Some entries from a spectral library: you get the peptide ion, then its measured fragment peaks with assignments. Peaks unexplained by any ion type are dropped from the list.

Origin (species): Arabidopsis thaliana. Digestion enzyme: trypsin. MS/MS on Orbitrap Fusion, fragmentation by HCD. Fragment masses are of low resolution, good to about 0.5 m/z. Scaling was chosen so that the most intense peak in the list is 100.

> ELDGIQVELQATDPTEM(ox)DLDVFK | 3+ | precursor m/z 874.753
215.16 32 [a2]
294.21 38 [y2]
340.20 32 [b3-H2O]
397.34 25 [b4-H2O]
415.24 25 [b4]
528.34 17 [b5]
599.11 16 [b11(2+)]
621.26 17 [y5]
638.43 23 [b6-H2O]
736.49 36 [y6]
755.53 47 [b7 or b14(2+)]
867.57 16 [b8-NH3]
883.49 20 [y7]
884.58 28 [b8]
934.60 100 [y16(2+)]
1113.80 26 [y9]
1181.78 27 [y21-H2O(2+)]
1210.74 68 [y10]
1211.70 38 [y10+i]
Assignment confidence: firm, 99%